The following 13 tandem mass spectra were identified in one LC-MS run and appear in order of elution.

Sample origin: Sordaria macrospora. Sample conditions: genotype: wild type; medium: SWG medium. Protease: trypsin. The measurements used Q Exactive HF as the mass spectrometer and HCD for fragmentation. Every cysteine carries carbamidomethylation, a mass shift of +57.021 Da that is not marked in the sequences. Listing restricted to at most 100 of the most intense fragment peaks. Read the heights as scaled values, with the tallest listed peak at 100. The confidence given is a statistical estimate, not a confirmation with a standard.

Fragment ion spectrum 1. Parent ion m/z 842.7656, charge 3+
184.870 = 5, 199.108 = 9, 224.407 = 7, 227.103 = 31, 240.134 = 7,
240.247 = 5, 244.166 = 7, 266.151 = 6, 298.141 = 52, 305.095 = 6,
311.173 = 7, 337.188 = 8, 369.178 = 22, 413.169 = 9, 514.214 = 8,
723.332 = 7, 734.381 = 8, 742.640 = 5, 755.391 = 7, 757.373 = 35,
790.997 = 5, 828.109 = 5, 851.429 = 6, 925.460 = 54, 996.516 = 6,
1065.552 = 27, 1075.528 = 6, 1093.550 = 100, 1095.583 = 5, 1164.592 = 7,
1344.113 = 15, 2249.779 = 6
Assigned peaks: y2 +PK = 244.166 | y7 = 757.373 | y9 +PA = 925.460 | y11 +PA = 1093.550 | y12 +A = 1164.592 | b7 = 755.391 | b11 = 1065.552 | y11-H2O = 1075.528 | int. PE-CO = 199.108 | int. PE = 227.103 | int. APA = 240.134 | int. PAP = 266.151 | int. EAP = 298.141 | int. APAA = 311.173 | int. APAP = 337.188 | int. EAPA = 369.178 | int. PDEA = 413.169 | int. PASEE = 514.214
Leading candidate: ITKPDEAPAAAPEAAPAPAPASEEPK
ID confidence: 90%
Modifications: none

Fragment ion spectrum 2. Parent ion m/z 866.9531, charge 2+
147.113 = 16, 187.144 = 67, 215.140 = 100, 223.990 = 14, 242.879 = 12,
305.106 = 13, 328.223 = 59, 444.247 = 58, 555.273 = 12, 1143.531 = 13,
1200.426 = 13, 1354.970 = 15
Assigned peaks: y1 +K = 147.113 | y4 +PAE = 444.247 | y10 = 1143.531 | b2 +TI = 215.140 | b3 +L = 328.223 | y5-NH3 = 555.273 | a2 = 187.144
Leading candidate: TILVYGHYDVQPAEK
ID confidence: 90%
Modifications: none

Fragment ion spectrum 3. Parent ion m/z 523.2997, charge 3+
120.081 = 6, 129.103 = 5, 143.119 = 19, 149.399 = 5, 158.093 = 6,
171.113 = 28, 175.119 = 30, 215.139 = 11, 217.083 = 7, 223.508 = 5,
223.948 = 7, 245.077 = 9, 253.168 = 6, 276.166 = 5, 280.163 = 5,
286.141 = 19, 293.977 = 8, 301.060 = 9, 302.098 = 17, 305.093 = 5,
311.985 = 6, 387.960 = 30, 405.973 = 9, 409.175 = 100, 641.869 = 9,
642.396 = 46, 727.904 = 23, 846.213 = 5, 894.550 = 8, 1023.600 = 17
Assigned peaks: y1 +R = 175.119 | y2 +T = 276.166 | y6 = 642.396 | y13²⁺ = 727.904 | b2 +LG = 171.113 | b3 +D = 286.141 | y1-NH3 = 158.093 | y8-NH3 = 894.550 | y9-NH3 = 1023.600 | a2 = 143.119 | int. DE-CO = 217.083 | int. DE = 245.077 | int. GDE = 302.098
Leading candidate: LGDEIEIRPGIVTR
ID confidence: 90%
Modifications: none

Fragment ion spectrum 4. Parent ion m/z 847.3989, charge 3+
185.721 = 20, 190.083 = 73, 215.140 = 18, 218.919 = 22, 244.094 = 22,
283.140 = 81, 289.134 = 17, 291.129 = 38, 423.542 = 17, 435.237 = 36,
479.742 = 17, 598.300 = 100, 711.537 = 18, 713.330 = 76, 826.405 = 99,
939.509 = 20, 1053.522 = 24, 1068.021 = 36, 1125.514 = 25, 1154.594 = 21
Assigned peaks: y3 +CKK = 435.237 | y4 +Y = 598.300 | y5 +D = 713.330 | y6 +L = 826.405 | y7 +L = 939.509 | y8 +N = 1053.522 | y9 +T = 1154.594 | b4-H2O = 283.140 | int. QD = 244.094 | int. CK = 289.134
Leading candidate: ATAGDTHLGGQDFDTNLLDYCKK
ID confidence: 90%
Modifications: only the fixed ones

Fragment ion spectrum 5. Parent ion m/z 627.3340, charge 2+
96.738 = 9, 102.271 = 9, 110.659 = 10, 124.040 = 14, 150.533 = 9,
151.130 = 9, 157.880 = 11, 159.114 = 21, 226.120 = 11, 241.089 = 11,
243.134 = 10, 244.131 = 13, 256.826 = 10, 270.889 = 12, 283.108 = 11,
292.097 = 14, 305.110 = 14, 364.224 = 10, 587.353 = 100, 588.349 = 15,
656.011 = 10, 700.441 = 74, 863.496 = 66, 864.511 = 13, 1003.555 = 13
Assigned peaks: y5 = 587.353 | y6 +L = 700.441 | y7 +Y = 863.496 | b3 +VSG = 244.131 | y9-CH4SO = 1003.555 | b3-H2O = 226.120 | a2 = 159.114 | int. EI = 243.134 | int. SGM[+15.9949] = 292.097
Leading candidate: VSGM[+15.9949]YLGEILR
ID confidence: 90%
Modifications: oxidation on M4

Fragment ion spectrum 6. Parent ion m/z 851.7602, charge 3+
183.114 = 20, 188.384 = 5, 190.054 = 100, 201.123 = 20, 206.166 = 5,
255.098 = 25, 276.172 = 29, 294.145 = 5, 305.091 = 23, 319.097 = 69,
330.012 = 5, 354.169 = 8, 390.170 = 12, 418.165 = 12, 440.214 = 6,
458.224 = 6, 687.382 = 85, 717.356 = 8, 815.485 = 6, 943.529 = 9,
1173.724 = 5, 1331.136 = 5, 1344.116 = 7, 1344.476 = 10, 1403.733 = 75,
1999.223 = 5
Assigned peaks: y7 = 687.382 | y8 +K = 815.485 | y9 +Q = 943.529 | y13 = 1403.733 | b1 +[+42.0106]-M[+15.9949] = 190.054 | b2 +E = 319.097 | b3 +V = 418.165 | b2-CH4SO = 255.098 | b3-CH4SO = 354.169 | a3 = 390.170 | int. TV-H2O = 183.114 | int. TV = 201.123 | int. FK = 276.172 | int. EVQT = 458.224 | int. PFTDQK = 717.356
Leading candidate: [+42.0106]-M[+15.9949]EVQTVEFKPFTDQKPGTSGLR
ID confidence: 90%
Modifications: acetylation on the N-terminus and oxidation on M1

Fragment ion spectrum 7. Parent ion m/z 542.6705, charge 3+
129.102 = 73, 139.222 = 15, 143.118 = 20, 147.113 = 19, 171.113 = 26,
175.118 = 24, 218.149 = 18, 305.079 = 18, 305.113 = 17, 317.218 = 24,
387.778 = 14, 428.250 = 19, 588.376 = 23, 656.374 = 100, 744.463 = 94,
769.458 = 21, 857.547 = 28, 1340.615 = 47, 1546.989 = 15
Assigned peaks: y1 +K = 147.113 | y2 +A = 218.149 | y3 +V = 317.218 | y6 +SLA = 588.376 | y8 +GV = 744.463 | y9 +L = 857.547 | b7 = 656.374 | b8 +I = 769.458 | y1-H2O = 129.102 | int. LG-CO = 143.118 | int. LG = 171.113
Leading candidate: TKLGANAILGVSLAVAK
ID confidence: 90%
Modifications: none

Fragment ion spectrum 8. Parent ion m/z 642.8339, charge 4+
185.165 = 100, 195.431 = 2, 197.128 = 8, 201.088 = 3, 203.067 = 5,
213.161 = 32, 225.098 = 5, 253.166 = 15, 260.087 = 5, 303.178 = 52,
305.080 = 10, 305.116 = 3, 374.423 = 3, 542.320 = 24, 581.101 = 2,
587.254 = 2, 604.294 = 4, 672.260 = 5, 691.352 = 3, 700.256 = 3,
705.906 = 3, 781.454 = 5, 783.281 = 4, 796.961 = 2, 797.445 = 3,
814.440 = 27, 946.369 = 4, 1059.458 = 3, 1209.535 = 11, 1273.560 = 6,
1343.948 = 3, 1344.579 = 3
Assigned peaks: y3 +GAR = 303.178 | y6 +SVD = 604.294 | y8 +PL = 814.440 | y10²⁺ +LR = 542.320 | y13²⁺ +LVD = 705.906 | b2 +LV = 213.161 | b10 = 1059.458 | a2 = 185.165 | int. SD = 203.067 | int. SH = 225.098 | int. SDG = 260.087
Leading candidate: LVSDGTDSHM[+15.9949]VLVDLRPLSVDGAR
ID confidence: 90%
Modifications: oxidation on M10

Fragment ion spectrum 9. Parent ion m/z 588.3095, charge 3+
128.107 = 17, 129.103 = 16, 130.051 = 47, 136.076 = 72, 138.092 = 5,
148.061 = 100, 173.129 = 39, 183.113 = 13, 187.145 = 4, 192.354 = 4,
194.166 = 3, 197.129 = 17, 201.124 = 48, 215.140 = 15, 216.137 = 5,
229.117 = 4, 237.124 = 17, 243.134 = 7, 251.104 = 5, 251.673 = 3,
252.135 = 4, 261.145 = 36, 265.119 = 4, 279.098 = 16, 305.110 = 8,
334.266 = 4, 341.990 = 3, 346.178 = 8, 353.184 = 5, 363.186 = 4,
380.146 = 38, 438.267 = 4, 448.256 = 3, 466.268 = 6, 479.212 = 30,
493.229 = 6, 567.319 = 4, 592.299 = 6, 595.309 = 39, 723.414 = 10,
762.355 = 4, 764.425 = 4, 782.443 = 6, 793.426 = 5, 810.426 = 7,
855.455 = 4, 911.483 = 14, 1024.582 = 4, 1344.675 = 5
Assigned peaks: y1 +E = 148.061 | y2 +L = 261.145 | y8 = 855.455 | b2 +VT = 201.124 | b4 +YD = 479.212 | b5 +I = 592.299 | y1-H2O = 130.051 | y2-H2O = 243.134 | b2-H2O = 183.113 | b3-H2O = 346.178 | a2 = 173.129 | int. IT-CO = 187.145 | int. IT-H2O = 197.129 | int. IT = 215.140 | int. SK = 216.137 | int. DI = 229.117 | int. TY-CO = 237.124 | int. YD-CO = 251.104 | int. PPG = 252.135 | int. TY = 265.119 | int. YD = 279.098 | int. PPGT = 353.184 | int. TYD = 380.146 | int. PPGTI = 466.268 | int. TYDI = 493.229 | int. PPGTIE = 595.309 | Y immonium = 136.076
Leading candidate: VTYDITSKPPGTIELE
ID confidence: 90%
Modifications: none

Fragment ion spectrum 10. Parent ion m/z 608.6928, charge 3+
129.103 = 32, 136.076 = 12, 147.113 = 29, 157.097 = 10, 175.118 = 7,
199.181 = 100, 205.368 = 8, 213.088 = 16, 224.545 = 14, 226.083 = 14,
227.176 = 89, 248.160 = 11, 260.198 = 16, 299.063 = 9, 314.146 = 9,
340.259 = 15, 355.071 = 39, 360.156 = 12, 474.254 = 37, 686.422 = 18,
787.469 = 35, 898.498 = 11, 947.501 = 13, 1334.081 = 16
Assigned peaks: y1 +K = 147.113 | y2 +L = 260.198 | y6 = 686.422 | y7 +T = 787.469 | b2 +IL = 227.176 | b3 +L = 340.259 | y1-H2O = 129.103 | y8-NH3 = 898.498 | a2 = 199.181 | int. GQQ = 314.146
Leading candidate: ILLLENVNQTGQQILK
ID confidence: 90%
Modifications: none

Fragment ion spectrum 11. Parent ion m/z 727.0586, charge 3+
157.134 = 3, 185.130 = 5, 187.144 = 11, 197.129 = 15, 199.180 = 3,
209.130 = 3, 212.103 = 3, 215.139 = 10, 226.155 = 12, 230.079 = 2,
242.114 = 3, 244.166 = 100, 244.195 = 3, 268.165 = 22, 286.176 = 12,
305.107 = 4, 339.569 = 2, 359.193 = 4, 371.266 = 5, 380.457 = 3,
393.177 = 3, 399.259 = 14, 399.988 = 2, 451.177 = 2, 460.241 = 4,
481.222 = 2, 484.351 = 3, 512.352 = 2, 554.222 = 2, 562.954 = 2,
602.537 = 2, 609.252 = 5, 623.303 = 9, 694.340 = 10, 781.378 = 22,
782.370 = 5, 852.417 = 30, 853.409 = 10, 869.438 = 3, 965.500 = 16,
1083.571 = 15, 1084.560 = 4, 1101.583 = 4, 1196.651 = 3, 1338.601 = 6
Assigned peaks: y2 +PK = 244.166 | y3 +D = 359.193 | y4 +T = 460.241 | y5 +Y = 623.303 | y6 +A = 694.340 | y7 +S = 781.378 | y8 +A = 852.417 | y9 +I = 965.500 | b2 +LT = 215.139 | b3 +A = 286.176 | b4 +L = 399.259 | b5 +I = 512.352 | b11 = 1101.583 | y2-H2O = 226.155 | b2-H2O = 197.129 | b3-H2O = 268.165 | b11-H2O = 1083.571 | b11-NH3 = 1084.560 | b12-H2O = 1196.651 | a2 = 187.144 | a4 = 371.266 | a5 = 484.351 | int. AL-CO = 157.134 | int. AL = 185.130 | int. ND = 230.079 | int. ASAY = 393.177
Leading candidate: LTALINDTTGTLIASAYTDPK
ID confidence: 99%
Modifications: none

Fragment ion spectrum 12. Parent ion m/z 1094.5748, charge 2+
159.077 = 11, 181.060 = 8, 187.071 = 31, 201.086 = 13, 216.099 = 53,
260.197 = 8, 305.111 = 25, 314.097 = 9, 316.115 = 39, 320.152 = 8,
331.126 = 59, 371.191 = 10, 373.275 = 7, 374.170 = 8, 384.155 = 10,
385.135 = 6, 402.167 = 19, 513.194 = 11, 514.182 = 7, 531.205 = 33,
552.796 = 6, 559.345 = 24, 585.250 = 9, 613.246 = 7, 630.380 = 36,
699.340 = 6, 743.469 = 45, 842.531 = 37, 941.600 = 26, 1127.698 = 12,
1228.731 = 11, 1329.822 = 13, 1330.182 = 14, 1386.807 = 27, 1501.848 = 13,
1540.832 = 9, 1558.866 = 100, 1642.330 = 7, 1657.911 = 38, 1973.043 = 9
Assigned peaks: y2 +LK = 260.197 | y3 +I = 373.275 | y5 +GE = 559.345 | y6 +A = 630.380 | y7 +L = 743.469 | y8 +V = 842.531 | y9 +V = 941.600 | y11 +SV = 1127.698 | y12 +T = 1228.731 | y13 +T = 1329.822 | y14 +G = 1386.807 | y15 +D = 1501.848 | y16 +G = 1558.866 | y17 +V = 1657.911 | y20 +DAE = 1973.043 | b2 +SQ = 216.099 | b3 +D = 331.126 | b4 +A = 402.167 | b5 +E = 531.205 | y16-H2O = 1540.832 | b3-NH3 = 314.097 | b4-H2O = 384.155 | b4-NH3 = 385.135 | b5-H2O = 513.194 | b5-NH3 = 514.182 | b6-NH3 = 613.246 | a4 = 374.170 | int. GT = 159.077 | int. DA = 187.071 | int. AE = 201.086 | int. DAE = 316.115 | int. LAGE = 371.191
Leading candidate: SQDAEVGDGTTSVVVLAGEILK
ID confidence: 99%
Modifications: none

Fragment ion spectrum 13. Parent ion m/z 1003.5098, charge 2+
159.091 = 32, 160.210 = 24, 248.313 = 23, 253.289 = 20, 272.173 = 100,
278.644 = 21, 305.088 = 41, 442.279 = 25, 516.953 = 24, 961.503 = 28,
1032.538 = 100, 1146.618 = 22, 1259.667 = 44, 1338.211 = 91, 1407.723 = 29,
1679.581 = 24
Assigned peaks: y2 +PR = 272.173 | y4 +GI = 442.279 | y8 = 961.503 | y9 +A = 1032.538 | y11 +NL = 1259.667 | W immonium = 159.091
Leading candidate: LWNDAFNLAQDYIGIPR
ID confidence: 90%
Modifications: none